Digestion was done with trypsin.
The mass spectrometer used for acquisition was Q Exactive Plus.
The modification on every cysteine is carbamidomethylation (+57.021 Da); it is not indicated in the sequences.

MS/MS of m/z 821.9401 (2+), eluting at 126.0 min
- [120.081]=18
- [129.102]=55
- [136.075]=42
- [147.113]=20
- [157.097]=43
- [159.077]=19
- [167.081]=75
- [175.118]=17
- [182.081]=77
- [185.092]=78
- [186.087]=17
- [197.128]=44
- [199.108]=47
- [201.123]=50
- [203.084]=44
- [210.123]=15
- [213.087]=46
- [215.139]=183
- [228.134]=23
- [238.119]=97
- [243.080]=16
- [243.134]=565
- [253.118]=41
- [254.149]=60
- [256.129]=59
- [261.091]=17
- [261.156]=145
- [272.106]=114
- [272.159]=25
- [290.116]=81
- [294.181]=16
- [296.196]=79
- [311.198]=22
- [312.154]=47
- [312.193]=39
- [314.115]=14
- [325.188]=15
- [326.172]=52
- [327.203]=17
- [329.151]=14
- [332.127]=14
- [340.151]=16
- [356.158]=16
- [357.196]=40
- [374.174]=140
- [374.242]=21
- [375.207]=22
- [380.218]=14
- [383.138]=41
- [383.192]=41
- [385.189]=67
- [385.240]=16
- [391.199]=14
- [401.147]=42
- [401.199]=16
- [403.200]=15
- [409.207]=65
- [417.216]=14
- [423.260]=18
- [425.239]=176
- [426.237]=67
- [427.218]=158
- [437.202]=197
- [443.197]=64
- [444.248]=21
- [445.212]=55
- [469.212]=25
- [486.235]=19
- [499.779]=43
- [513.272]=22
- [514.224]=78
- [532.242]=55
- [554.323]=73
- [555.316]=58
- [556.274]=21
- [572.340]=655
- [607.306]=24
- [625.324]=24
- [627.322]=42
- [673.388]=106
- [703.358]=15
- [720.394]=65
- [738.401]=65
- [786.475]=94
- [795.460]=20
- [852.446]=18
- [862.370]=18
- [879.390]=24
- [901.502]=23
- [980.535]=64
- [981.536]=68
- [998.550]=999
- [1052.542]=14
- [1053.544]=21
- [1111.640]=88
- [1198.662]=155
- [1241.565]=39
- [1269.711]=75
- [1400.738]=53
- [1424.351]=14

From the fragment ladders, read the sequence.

At charge 2+, a precursor m/z of 821.9401 gives a neutral mass of 1641.866 Da.

y series, read from the C-terminus, beginning at water plus a proton (19.018):
y1 147.113: +128.095 = K
y2 261.156: +114.043 = N
y3 374.242: +113.086 = L/I
y5 572.340: +198.098 = a gap, perhaps P + T
y6 673.388: +101.048 = T
y7 786.475: +113.087 = L/I
y8 901.502: +115.027 = D
y9 998.550: +97.048 = P
y10 1111.640: +113.090 = L/I
y11 1198.662: +87.022 = S
y12 1269.711: +71.049 = A
y13 1400.738: +131.027 = M
End of the y ladder to MH+: 242.13 = a gap, perhaps E + L/I, or K + N

For the b series, read from the N-terminus and start from a proton (1.007):
b2 243.134: +242.127 = a gap, perhaps E + L/I, or K + N
b3 374.174: +131.040 = M
b4 445.212: +71.038 = A
b5 532.242: +87.030 = S

Reading, N- to C-terminus: <242.127>MASLPDLT<198.098>LNK (unresolved stretches are given as masses). L = Leu or Ile.

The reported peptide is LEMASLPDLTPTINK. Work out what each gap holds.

242.127 = LE (calculated 242.127)
198.098 = PT (calculated 198.100)
Calculated mass 1641.865 Da; observed 1641.866 Da.

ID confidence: 99%
Assignments: y1-H2O = 129.102, y1 = 147.113, internal AS = 159.077, internal PD-CO = 185.092, internal TP = 199.108, internal SL = 201.123, internal MA = 203.084, internal PD = 213.087, a2 = 215.139, internal IN = 228.134, internal EM-H2O = 243.080, b2 = 243.134, internal ASL-H2O = 254.149, internal EM = 261.091, y2 = 261.156, internal MAS-H2O = 272.106, internal ASL = 272.159, internal MAS = 290.116, internal LTP-H2O = 294.181, internal LTP = 312.193, internal EMA-H2O = 314.115, internal LPD = 326.172, internal EMA = 332.127, b3 = 374.174, y3 = 374.242, internal MASL = 403.200, a4 = 417.216, internal PTIN = 426.237, internal PDLT = 427.218, b4 = 445.212, y9++ = 499.779, b5 = 532.242, y5-H2O = 554.323, y5-NH3 = 555.316, y5 = 572.340, internal PDLTPT = 625.324, b6-H2O = 627.322, y6 = 673.388, y7 = 786.475, y8 = 901.502, y9-H2O = 980.535, y9-H2O isotope = 981.536, y9 = 998.550, y10 = 1111.640, y11 = 1198.662, y12 = 1269.711, y13 = 1400.738